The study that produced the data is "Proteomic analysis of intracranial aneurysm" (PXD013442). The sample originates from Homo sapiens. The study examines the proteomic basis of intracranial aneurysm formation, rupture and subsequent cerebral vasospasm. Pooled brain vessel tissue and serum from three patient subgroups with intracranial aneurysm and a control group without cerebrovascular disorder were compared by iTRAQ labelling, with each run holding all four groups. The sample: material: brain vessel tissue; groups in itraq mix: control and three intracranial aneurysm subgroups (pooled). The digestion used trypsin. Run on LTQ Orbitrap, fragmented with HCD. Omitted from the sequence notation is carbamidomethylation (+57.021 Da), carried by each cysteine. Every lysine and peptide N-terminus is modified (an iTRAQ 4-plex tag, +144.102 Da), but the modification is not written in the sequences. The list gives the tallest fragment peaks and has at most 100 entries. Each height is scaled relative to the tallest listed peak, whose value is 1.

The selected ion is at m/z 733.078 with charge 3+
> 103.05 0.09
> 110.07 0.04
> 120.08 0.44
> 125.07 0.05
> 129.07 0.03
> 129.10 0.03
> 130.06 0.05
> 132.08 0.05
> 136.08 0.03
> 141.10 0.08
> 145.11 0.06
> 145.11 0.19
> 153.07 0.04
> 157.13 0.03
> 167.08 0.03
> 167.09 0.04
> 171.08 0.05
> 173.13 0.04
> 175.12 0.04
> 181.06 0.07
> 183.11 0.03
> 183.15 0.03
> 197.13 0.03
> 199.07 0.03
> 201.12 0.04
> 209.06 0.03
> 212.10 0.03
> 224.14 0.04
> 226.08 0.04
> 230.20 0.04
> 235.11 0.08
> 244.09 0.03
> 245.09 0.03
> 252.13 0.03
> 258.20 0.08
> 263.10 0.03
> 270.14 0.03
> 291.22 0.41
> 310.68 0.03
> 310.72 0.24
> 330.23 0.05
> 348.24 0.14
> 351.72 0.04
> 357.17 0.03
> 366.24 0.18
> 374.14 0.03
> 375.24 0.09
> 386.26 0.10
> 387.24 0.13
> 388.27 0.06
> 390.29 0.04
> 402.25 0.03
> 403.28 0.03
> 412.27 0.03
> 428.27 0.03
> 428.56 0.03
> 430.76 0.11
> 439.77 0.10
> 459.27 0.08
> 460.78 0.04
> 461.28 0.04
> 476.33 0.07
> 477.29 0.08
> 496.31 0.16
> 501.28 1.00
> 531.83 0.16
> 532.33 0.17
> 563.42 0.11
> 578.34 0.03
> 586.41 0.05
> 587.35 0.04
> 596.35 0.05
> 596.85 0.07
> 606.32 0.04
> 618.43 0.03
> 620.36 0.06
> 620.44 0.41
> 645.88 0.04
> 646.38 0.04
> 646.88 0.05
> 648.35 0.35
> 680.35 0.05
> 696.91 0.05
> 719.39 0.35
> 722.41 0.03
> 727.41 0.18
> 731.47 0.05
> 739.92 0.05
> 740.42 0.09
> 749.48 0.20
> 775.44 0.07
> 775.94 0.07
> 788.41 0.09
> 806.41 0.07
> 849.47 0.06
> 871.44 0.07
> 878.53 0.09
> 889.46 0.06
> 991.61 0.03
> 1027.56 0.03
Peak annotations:
ion	m/z
y1	291.22
y2	563.42
y3	620.44
y3++	310.72
y4	749.48
y4++	375.24
y5	878.53
y5++	439.77
y6	991.61
y6++	496.31
y7++	531.83
y8++	596.35
y9++	645.88
y11++	739.92
y12++	775.44
b1	258.20
b2	386.26
b3	501.28
b4	648.35
b5	719.39
b6	806.41
y4-H2O	731.47
y4-H2O++	366.24
y5-H2O++	430.76
y8-H2O++	587.35
b6-H2O	788.41
b7-H2O	889.46
a1	230.20
a4	620.36
precursor-NH3+++	727.41
internal DF-CO	235.11
internal QD	244.09
internal DF	263.10
internal GK	330.23
internal EGK	459.27
immonium F	120.08
y7++ isotope	532.33
y8++ isotope	596.85
y9++ isotope	646.38
y9++ 2nd isotope	646.88
y11++ isotope	740.42
y12++ isotope	775.94
Sequence: LQDFASTVEALEEGKK
P(correct): 99%
Modifications: only the fixed ones
Formula: C89[13C]9H161N22[15N]3O31
Calculated mass: 2196.2003 Da
Bond coverage: 15 of 15
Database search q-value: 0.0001
Protein: Myosin-11 (MYH11, P35749)
Observed mass: 2196.212 Da
Order not shown by the fragments: none